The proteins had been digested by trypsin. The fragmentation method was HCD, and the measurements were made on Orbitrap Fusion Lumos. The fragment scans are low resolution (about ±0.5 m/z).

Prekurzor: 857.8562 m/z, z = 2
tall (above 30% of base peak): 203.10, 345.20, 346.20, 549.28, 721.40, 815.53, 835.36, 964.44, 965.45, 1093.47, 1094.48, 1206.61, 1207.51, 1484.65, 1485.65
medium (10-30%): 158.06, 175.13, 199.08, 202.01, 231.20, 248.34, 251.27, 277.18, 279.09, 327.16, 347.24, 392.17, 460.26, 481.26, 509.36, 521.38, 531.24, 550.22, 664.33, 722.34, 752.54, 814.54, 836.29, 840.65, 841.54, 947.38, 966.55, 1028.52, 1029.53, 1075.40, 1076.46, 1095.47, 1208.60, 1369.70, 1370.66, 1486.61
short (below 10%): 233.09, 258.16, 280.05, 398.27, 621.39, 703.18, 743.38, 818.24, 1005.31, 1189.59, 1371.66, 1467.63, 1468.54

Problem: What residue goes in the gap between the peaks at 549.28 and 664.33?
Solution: The difference is 115.05, which corresponds to aspartate (D), residue mass 115.03.

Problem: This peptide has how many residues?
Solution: Length: 14 residues.

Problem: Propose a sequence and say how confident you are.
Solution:
1. MVDYLEENGDQMDR 0.99

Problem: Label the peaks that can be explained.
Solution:
y1-17: 158.06
y1: 175.13
a2: 203.10
b2: 231.20
b3: 346.20
a4: 481.26
b4: 509.36
y4-18: 531.24
y4: 549.28
y4 M+1: 550.22
y5: 664.33
y6: 721.40
y6 M+1: 722.34
y7: 835.36
y7 M+1: 836.29
y8-17: 947.38
y8: 964.44
y8 M+1: 965.45
y9: 1093.47
y9 M+1: 1094.48
y10: 1206.61
y11: 1369.70
y11 M+1: 1370.66
y12-17: 1467.63
y12-17 M+1: 1468.54
y12: 1484.65
y12 M+1: 1485.65

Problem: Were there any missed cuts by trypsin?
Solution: No, none.